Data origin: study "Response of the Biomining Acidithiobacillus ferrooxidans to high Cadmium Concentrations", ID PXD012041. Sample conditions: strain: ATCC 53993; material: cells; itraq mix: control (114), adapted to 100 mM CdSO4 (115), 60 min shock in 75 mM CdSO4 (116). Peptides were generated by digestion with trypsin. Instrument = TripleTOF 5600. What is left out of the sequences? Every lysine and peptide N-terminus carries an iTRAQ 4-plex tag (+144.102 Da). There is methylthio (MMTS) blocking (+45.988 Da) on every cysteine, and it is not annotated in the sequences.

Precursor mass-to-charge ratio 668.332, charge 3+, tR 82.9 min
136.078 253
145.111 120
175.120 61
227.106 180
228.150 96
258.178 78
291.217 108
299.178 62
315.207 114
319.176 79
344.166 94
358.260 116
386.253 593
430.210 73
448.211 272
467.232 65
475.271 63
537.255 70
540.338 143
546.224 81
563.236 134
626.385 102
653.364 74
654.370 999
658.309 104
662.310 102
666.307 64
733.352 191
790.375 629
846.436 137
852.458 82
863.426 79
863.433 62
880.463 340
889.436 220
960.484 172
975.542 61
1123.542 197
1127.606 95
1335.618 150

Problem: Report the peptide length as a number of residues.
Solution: The peptide is 19 residues long.

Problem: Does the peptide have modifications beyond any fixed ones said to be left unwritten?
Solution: The answer is no.

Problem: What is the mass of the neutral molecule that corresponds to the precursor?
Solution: Subtract 1.00728 from the m/z and multiply the result by 3: 2001.974 Da.

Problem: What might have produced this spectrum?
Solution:
1. IGAPGNPEYAVGAVDESGR - confident

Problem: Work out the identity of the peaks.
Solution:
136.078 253 imm(Y)
145.111 120 intact tag
175.120 61 y1
227.106 180 ?
228.150 96 ?
258.178 78 ?
291.217 108 ?
299.178 62 ?
315.207 114 ?
319.176 79 y3
344.166 94 ?
358.260 116 a3
386.253 593 b3
430.210 73 y4-H2O
448.211 272 y4
467.232 65 ?
475.271 63 ?
537.255 70 ?
540.338 143 ?
546.224 81 y5-NH3
563.236 134 y5
626.385 102 ?
653.364 74 ?
654.370 999 b6
658.309 104 ?
662.310 102 y6
666.307 64 y13-H2O++
733.352 191 y7
790.375 629 y8
846.436 137 ?
852.458 82 ?
863.426 79 ?
863.433 62 b8-NH3
880.463 340 b8
889.436 220 y9
960.484 172 y10
975.542 61 ?
1123.542 197 y11
1127.606 95 ?
1335.618 150 ?

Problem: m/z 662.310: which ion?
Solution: That peak, m/z 662.310, is y6: the last 6 residues (VDESGR), charge 1+.

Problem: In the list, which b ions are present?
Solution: b3, b6 and b8.

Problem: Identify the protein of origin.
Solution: Phosphoribosyl transferase (DN052_11745, A0A2W1KH26), residues 62 to 80.